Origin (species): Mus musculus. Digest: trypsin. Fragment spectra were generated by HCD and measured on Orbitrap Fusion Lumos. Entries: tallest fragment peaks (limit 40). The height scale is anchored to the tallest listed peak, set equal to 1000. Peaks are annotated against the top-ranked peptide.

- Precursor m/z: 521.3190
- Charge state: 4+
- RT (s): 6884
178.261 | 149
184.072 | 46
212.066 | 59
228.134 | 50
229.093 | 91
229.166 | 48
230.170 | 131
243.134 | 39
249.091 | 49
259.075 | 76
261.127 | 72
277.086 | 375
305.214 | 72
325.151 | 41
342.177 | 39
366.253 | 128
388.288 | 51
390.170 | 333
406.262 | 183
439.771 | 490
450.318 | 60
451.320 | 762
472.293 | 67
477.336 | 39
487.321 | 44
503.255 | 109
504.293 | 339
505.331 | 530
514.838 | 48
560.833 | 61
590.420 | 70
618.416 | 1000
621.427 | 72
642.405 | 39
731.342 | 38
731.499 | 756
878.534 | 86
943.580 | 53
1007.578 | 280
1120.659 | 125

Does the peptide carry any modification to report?
Yes. Modification entry: a TMTpro tag on the N-terminus, oxidation on M5 and a TMTpro tag on K13.

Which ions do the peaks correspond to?
228.134 is int IN; 229.093 is int NN; 243.134 is int EL; 249.091 is int M[Oxidation]E-CO; 259.075 is int M[Oxidation]E-H2O; 261.127 is int IM[Oxidation]; 277.086 is int M[Oxidation]E; 305.214 is cleaved tag; 342.177 is int INN; 390.170 is int IM[Oxidation]E; 406.262 is b1+; 451.320 is y1+; 477.336 is a2+; 487.321 is b2-H2O+; 503.255 is int LIM[Oxidation]E; 505.331 is b2+; 590.420 is a3+; 618.416 is b3+; 621.427 is y3+; 731.499 is b4+; 878.534 is b5+; 943.580 is b6-CH4SO+; 1007.578 is b6+; 1120.659 is b7+

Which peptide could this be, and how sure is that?
[TMTpro]-TVLIM[Oxidation]ELINNVAK[TMTpro]
Certainty: very strong

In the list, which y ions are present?
y1 and y3.

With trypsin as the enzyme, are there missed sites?
There are none.

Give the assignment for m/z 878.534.
m/z: 878.534 | Ion: b5+ | Description: the first 5 residues (TVLIM), charge 1+